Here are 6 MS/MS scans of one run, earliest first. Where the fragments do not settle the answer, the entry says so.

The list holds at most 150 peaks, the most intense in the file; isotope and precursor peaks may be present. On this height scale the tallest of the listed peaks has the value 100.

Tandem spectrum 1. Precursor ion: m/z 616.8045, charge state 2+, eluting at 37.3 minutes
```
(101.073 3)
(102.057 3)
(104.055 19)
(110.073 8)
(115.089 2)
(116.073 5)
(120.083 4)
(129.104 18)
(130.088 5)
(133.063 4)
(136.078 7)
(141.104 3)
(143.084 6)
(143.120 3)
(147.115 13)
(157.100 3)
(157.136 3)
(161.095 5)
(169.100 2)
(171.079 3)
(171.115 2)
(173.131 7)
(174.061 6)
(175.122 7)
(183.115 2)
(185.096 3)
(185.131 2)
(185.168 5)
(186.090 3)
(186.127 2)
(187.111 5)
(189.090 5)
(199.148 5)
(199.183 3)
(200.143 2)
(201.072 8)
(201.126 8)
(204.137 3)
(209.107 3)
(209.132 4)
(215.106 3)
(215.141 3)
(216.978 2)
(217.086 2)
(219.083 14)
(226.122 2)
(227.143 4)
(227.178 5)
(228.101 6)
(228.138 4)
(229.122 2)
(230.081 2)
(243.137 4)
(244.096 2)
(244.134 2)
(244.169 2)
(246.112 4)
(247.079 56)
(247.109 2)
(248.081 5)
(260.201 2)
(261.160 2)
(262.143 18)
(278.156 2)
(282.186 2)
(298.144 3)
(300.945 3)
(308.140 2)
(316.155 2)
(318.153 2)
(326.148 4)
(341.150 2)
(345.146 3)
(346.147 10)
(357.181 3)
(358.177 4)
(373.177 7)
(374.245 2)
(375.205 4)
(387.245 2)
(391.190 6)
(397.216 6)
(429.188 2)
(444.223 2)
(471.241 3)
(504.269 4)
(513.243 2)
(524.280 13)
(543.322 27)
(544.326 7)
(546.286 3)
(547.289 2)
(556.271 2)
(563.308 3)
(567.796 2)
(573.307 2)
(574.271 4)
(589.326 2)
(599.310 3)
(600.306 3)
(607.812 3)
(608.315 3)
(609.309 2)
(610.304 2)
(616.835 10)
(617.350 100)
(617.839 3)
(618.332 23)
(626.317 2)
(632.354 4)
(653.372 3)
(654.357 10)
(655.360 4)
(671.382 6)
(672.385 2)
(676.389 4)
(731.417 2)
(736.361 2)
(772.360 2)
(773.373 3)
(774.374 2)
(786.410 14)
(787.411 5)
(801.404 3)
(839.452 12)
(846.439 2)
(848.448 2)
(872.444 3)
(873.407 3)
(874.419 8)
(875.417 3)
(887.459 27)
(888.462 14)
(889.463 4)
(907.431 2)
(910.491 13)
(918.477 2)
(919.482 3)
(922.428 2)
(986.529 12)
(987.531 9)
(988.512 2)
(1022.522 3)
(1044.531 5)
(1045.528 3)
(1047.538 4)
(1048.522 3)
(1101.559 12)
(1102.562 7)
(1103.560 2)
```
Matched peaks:
mz,ion
101.07,Q immonium
104.06,M immonium
129.10,y1-H2O
130.09,y1-NH3
141.10,int PA-CO
147.12,y1
157.14,int AL-CO
169.10,int PA
173.13,int VT-CO
183.12,int VT-H2O
185.13,int AL
187.11,int DV-CO
189.09,int TD-CO
201.13,int VT
215.11,int DV
217.09,int TD
219.08,a2
226.12,int QP
229.12,int LD
244.10,int DQ
244.13,y2-H2O
247.08,b2
248.08,b2 13C
262.14,y2
282.19,int PAL
298.14,int DVT-H2O
316.16,int DVT
318.15,a3
341.15,int DQP
345.15,int TDQ
346.15,b3
397.22,int PALD
429.19,b4-H2O
543.32,y5
544.33,y5 13C
653.37,y6-H2O
654.36,y6-NH3
655.36,y6-NH3 13C
671.38,y6
672.39,y6 13C
786.41,y7
787.41,y7 13C
887.46,y8
888.46,y8 13C
889.46,y8 13C2
986.53,y9
987.53,y9 13C
1101.56,y10
1102.56,y10 13C
1103.56,y10 13C2
Plausible peptides:
#1 MDVTDQPALDK (prob. 99%)
Modified residues: none
Elemental formula: C51H85N13O20S
Share of listed intensity explained: 45%
Specificity: one end was not made by the enzyme
Residues the ladder does not order: P7-L9

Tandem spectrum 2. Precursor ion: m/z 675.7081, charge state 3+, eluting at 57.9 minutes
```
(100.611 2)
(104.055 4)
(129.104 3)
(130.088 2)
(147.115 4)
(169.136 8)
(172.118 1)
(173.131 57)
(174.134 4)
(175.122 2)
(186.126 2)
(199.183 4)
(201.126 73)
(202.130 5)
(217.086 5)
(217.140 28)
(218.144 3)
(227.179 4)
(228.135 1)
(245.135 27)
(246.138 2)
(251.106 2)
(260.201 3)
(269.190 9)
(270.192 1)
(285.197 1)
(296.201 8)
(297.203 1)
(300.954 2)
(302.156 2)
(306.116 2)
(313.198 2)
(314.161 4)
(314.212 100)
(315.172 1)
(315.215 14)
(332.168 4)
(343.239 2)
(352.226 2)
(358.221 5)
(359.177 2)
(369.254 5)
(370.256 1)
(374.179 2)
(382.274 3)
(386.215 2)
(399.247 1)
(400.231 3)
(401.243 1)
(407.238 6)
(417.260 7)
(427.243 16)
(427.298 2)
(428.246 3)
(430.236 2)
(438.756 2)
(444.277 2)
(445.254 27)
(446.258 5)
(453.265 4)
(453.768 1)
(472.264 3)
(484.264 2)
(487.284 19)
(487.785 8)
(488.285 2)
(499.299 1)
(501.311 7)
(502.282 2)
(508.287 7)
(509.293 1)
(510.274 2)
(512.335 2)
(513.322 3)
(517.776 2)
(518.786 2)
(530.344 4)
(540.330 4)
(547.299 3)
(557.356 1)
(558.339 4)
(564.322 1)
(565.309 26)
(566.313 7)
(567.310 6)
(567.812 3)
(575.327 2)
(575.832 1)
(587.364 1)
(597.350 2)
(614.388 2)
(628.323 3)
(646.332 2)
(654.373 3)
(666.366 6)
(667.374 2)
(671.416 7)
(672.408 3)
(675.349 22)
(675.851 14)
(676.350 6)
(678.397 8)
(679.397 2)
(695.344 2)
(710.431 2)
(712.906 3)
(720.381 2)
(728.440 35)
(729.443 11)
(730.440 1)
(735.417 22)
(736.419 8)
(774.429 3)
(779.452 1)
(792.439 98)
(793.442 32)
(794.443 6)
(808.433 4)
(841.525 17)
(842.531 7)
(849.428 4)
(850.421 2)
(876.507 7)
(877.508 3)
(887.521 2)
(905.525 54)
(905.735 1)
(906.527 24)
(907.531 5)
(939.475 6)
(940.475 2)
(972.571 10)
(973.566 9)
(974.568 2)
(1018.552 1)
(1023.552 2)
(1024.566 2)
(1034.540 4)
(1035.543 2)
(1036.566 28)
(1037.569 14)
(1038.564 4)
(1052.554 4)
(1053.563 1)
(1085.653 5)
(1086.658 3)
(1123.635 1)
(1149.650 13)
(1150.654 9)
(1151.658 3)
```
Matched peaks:
mz,ion
104.06,M immonium
175.12,y1
199.18,a2
227.18,b2
438.76,y8²⁺
487.28,y9²⁺
487.79,y9²⁺ 13C
488.29,y9²⁺ 13C2
510.27,y4
517.78,b9-H2O²⁺
666.37,y6
667.37,y6 13C
695.34,b6
779.45,y7
808.43,b7
876.51,y8
877.51,y8 13C
939.48,b8
940.48,b8 13C
1024.57,a9
1034.54,b9-H2O
1035.54,b9-H2O 13C
1052.55,b9
1053.56,b9 13C
Plausible peptides:
#1 ILTDHDLMLPPIGVYATR (prob. 90%)
Modified residues: none
Elemental formula: C92H149N23O26S
Share of listed intensity explained: 8%
Specificity: one end was not made by the enzyme
Residues the ladder does not order: T3-D6, G13-V14, Y15-T17

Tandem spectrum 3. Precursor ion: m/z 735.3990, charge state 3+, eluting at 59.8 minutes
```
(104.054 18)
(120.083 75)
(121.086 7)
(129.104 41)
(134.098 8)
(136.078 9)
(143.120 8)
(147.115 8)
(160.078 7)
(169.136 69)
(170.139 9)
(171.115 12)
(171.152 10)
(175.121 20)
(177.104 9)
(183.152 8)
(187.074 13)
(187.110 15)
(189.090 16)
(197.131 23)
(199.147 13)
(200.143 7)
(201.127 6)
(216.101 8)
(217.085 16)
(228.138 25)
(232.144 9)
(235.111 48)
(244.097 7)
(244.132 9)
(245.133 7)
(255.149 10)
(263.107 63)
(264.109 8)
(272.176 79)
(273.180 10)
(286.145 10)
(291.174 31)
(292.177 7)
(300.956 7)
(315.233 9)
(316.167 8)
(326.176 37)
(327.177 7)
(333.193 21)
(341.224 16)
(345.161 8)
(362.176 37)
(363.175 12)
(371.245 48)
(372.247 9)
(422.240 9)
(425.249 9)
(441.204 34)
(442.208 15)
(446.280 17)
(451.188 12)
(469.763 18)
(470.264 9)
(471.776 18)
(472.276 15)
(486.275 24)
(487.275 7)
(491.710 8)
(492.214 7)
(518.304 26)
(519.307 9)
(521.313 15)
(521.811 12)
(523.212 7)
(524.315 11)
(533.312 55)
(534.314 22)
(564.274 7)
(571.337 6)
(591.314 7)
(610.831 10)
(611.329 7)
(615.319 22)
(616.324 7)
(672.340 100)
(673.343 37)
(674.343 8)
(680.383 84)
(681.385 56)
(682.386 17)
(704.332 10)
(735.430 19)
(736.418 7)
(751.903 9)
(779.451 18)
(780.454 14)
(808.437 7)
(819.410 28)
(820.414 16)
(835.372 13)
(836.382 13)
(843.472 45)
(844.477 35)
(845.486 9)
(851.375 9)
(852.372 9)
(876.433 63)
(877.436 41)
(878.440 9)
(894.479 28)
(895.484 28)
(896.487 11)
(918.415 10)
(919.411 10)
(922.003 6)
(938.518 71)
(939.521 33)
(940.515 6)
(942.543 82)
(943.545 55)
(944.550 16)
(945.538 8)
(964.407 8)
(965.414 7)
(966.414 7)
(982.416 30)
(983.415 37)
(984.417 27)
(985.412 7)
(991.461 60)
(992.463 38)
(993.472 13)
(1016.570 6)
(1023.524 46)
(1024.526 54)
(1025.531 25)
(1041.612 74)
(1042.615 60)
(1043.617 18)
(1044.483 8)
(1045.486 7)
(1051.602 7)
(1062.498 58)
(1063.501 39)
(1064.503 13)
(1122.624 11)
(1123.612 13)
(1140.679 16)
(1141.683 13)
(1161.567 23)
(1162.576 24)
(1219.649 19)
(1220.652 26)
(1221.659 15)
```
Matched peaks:
mz,ion
120.08,F immonium
121.09,F immonium 13C
136.08,Y immonium
175.12,y1
235.11,a2
244.13,y4-NH3²⁺
263.11,b2
264.11,b2 13C
362.18,b3
469.76,y8²⁺
470.26,y8²⁺ 13C
486.28,y4-H2O
487.28,y4-H2O 13C
591.31,y5
938.52,y8
939.52,y8 13C
1051.60,y9
Plausible peptides:
#1 DFVVQLSEYAIPIHSEISR isolated at M+1 (prob. 85%)
Modified residues: none
Elemental formula: C100H155N25O31
Share of listed intensity explained: 14%
Residues the ladder does not order: D1-F2, V4-A10, P12-H14, S15-S18

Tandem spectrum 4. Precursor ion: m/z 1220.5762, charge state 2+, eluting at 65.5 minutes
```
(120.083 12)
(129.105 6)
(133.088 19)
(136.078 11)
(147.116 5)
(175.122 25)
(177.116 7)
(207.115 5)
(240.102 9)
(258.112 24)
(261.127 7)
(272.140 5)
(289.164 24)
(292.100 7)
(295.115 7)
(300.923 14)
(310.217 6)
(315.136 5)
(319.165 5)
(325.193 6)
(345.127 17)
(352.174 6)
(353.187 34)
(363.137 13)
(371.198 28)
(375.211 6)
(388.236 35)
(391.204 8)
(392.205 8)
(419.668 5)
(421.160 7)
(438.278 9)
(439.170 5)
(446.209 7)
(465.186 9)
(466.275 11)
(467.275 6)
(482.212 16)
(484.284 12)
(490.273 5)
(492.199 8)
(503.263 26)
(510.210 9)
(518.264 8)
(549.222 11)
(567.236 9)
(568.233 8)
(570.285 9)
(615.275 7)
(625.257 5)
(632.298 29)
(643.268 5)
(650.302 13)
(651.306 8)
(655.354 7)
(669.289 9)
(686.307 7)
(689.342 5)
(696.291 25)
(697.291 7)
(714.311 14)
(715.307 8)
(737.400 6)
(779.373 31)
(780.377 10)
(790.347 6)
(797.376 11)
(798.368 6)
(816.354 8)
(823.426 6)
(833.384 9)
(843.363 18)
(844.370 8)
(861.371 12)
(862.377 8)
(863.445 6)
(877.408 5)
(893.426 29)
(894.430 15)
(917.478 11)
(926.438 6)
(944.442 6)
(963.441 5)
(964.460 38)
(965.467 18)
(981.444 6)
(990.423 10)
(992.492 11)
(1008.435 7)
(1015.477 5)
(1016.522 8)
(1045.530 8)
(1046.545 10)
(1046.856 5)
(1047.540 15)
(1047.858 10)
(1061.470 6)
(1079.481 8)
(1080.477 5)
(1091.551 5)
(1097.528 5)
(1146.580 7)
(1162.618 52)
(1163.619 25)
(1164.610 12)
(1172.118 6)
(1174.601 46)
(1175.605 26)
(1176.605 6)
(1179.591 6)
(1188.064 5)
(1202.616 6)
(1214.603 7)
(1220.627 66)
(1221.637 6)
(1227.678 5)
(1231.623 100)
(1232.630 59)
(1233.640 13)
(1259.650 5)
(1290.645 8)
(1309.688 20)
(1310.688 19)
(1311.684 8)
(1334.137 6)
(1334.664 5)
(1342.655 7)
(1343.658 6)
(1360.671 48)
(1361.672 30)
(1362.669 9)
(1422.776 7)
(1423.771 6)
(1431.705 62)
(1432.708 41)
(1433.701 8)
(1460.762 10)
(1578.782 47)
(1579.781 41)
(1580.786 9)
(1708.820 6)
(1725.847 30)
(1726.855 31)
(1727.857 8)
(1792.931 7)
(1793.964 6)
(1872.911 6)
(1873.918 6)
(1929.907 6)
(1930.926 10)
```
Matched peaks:
mz,ion
120.08,F immonium
175.12,y1
240.10,int AEG-H2O
258.11,int AEG
272.14,y2-NH3
289.16,y2
292.10,int GSM(+15.99)
295.12,int M(+15.99)F
345.13,b4-H2O
363.14,b4
388.24,y3
439.17,int GSM(+15.99)F
446.21,b5-CH4SO
482.21,a5
492.20,b5-H2O
503.26,y4
510.21,b5
549.22,b6-H2O
567.24,b6
615.28,y5-NH3
632.30,y5
650.30,b7-CH4SO
651.31,b7-CH4SO 13C
686.31,a7
696.29,b7-H2O
697.29,b7-H2O 13C
714.31,b7
779.37,y6
780.38,y6 13C
797.38,b8-CH4SO
843.36,b8-H2O
844.37,b8-H2O 13C
861.37,b8
862.38,b8 13C
893.43,y7
894.43,y7 13C
944.44,b9-CH4SO
964.46,y8
965.47,y8 13C
990.42,b9-H2O
1008.44,b9
1015.48,b10-CH4SO
1061.47,b10-H2O
1079.48,b10
1080.48,b10 13C
1174.60,y10
1175.61,y10 13C
1176.61,y10 13C2
1214.60,y11-NH3
1231.62,y11
1232.63,y11 13C
1233.64,y11 13C2
1342.66,y12-H2O
1343.66,y12-H2O 13C
1360.67,y12
1361.67,y12 13C
1362.67,y12 13C2
1431.71,y13
1432.71,y13 13C
1433.70,y13 13C2
1578.78,y14
1579.78,y14 13C
1580.79,y14 13C2
1708.82,y15-NH3
1725.85,y15
1726.86,y15 13C
1727.86,y15 13C2
1872.91,y16
1873.92,y16 13C
Plausible peptides:
#1 AGSM(+15.99)FGFFFAEGPIANFEDVNR isolated at M+1 (prob. 99%)
Modified residues: oxidation on M4
Elemental formula: C112H155N27O33S
Share of listed intensity explained: 62%
Residues the ladder does not order: A1-M4, P13-I14

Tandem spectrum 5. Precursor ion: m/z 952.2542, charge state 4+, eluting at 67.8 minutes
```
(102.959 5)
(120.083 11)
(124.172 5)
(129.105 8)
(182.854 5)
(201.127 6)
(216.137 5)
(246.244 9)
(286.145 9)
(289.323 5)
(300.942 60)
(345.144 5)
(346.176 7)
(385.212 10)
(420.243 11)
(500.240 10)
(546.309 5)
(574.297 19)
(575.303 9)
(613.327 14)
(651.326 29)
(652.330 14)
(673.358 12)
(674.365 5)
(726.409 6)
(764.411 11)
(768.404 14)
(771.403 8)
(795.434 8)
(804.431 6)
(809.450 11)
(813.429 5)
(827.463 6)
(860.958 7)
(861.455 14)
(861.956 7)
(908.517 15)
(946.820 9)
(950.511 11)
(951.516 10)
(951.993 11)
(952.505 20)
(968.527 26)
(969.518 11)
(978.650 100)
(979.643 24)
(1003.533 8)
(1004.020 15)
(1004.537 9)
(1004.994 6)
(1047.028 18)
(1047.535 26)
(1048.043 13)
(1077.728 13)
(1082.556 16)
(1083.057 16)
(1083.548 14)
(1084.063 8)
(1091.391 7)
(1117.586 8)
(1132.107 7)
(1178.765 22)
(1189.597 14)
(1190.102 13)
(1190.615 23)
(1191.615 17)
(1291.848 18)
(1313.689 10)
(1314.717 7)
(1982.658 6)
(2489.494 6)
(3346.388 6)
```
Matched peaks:
mz,ion
120.08,F immonium
129.11,y1-H2O
216.14,b2
286.15,int DVA
345.14,int ASGE
574.30,y15³⁺
651.33,y5
652.33,y5 13C
673.36,int PTFIDV
674.37,int PTFIDV 13C
764.41,y6
768.40,b6
771.40,b13²⁺
860.96,y15²⁺
861.46,y15²⁺ 13C
861.96,y15²⁺ 13C2
950.51,b8-H2O
951.52,b8-H2O 13C
968.53,b8
1003.53,y18²⁺
1047.03,y19²⁺
1047.54,b9-H2O
1082.56,y20²⁺
1083.06,y20²⁺ 13C
1132.11,y21²⁺
1189.60,y22²⁺
1190.10,y22²⁺ 13C
1190.62,y10
1191.62,y10 13C
1313.69,b11
Plausible peptides:
#1 SKYEFLTVPTFIDVASGEVLSDSKPDTIIPFMEK isolated at M+2 (prob. 90%)
Modified residues: none
Elemental formula: C175H271N37O55S
Share of listed intensity explained: 42%
Residues the ladder does not order: S1-K2, Y3-L6, T7-V8, P9-F11, G17-V19, L20-K24, P25-I28, P30-K34

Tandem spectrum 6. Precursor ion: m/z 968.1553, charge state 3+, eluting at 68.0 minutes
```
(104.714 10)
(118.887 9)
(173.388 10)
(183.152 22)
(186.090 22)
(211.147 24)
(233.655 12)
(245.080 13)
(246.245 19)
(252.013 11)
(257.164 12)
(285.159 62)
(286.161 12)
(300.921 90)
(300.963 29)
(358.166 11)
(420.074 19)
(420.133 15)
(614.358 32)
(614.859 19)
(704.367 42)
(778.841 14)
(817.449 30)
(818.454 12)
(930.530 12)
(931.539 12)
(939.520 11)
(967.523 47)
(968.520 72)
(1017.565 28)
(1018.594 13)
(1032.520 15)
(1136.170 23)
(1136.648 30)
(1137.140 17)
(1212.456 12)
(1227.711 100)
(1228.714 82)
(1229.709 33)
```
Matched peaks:
mz,ion
614.36,y11²⁺
614.86,y11²⁺ 13C
704.37,y6
778.84,b15-H2O²⁺
817.45,y7
818.45,y7 13C
930.53,y8
931.54,y8 13C
1017.57,y9
1227.71,y11
1228.71,y11 13C
1229.71,y11 13C2
Plausible peptides:
#1 ESDEFSDGHIEGAISVPLSILSEELAR isolated at M+2 (prob. 60%)

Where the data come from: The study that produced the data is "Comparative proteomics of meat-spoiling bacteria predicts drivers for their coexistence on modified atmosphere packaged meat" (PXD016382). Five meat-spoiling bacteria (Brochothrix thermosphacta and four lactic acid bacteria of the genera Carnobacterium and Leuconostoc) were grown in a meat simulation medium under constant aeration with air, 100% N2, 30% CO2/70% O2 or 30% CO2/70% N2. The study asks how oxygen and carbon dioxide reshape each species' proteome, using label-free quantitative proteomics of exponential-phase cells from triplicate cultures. Experimental condition: material: bacterial cells; medium: meat simulation medium; time: exponential growth phase. The digesting enzyme was trypsin. MS2 spectra: HCD, acquired on Q Exactive HF-X.